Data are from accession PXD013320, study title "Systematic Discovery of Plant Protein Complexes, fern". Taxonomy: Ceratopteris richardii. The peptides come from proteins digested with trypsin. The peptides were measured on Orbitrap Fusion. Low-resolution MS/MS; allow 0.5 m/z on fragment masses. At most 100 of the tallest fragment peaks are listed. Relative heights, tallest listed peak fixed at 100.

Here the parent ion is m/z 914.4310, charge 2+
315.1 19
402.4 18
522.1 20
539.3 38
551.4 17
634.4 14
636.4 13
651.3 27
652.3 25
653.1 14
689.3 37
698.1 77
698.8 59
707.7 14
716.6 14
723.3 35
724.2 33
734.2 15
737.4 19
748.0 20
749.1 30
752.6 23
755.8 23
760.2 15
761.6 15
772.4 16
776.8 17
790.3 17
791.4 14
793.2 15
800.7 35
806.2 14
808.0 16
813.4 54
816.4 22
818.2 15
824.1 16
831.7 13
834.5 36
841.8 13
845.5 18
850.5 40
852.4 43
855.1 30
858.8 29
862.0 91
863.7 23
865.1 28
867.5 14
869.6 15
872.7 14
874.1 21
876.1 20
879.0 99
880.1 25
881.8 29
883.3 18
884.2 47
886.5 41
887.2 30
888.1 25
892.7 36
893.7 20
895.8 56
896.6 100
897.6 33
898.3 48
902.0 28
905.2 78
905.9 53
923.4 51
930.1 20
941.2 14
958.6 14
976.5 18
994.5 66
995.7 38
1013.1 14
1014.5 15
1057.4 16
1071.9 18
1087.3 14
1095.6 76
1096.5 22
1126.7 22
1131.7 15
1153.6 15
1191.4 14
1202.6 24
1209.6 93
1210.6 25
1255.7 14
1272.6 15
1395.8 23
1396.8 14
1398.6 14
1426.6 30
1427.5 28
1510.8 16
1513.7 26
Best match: TTDDWNTAAEALHSPAK (confident)
Modifications: none
Elemental formula: C78H118N22O29
Precursor mass error: +2.2 ppm
Backbone bonds with an ion: 12 of 16
From protein: SMP-30/Gluconolactonase/LRE-like region domain-containing protein (KP509_08G052000, A0A8T2UAG0)
Stretches of unproven order: A11-L12, P15-K17
Assignments:
315.1,y3
539.3,y5
634.4,y6-H2O
698.8,y13^2
723.3,y7
755.8,y14^2
813.4,y15^2
816.4,b7-H2O
834.5,b7
852.4,y8
923.4,y9
976.5,b9 or y10-H2O
994.5,y10
1087.3,b10-H2O
1095.6,y11
1096.5,y11 13C
1209.6,y12
1210.6,y12 13C
1272.6,b12-NH3
1395.8,y13
1396.8,y13 13C
1426.6,b13
1427.5,b13 13C
1510.8,y14
1513.7,b14